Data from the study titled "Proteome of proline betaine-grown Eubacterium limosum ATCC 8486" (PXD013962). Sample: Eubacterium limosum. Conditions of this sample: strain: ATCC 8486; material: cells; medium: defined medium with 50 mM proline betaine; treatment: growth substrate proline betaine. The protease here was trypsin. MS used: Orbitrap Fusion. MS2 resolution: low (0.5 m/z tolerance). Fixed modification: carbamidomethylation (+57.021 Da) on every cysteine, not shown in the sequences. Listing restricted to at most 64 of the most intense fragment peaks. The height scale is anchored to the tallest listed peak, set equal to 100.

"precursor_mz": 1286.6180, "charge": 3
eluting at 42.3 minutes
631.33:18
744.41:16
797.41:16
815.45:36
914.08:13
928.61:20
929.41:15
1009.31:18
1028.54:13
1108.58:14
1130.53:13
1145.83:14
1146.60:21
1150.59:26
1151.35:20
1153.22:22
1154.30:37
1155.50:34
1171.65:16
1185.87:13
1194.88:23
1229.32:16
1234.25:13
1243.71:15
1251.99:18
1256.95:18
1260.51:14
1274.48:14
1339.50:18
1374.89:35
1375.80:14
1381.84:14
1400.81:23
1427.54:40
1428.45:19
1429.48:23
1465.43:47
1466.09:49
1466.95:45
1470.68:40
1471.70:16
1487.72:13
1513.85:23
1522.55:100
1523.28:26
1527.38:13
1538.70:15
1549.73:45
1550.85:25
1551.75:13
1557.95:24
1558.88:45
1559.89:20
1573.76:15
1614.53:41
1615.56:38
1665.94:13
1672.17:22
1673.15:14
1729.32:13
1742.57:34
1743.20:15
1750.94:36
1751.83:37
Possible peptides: {"AVENVNYMAEHLVGMDALDQVALDEAMIAIDGTPNK": "90%"}
PTMs: none | Molecular formula: C165H265N43O57S3 | Theoretical neutral mass: 3856.8322 Da | Precursor error: +0.0 ppm | Intensity explained: 41% | Cleavages seen: 11 of 35 | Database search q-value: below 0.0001 | Taxon: Eubacterium limosum | Precursor neutral mass: 3856.832 Da
Assignments: 631.33 -> y6; 744.41 -> y7; 815.45 -> y8; 928.61 -> y9; 1130.53 -> y11; 1374.89 -> y13; 1487.72 -> y14; 1558.88 -> y15; 1194.88 -> y23²⁺; 1470.68 -> b13; 1150.59 -> b21²⁺; 1466.09 -> b27²⁺; 1522.55 -> b28²⁺; 1557.95 -> b29²⁺; 1614.53 -> b30²⁺; 1672.17 -> b31²⁺; 1750.94 -> b33²⁺; 797.41 -> y8-H2O; 929.41 -> y9+i; 1375.80 -> y13+i; 1471.70 -> b13+i; 1559.89 -> y15+i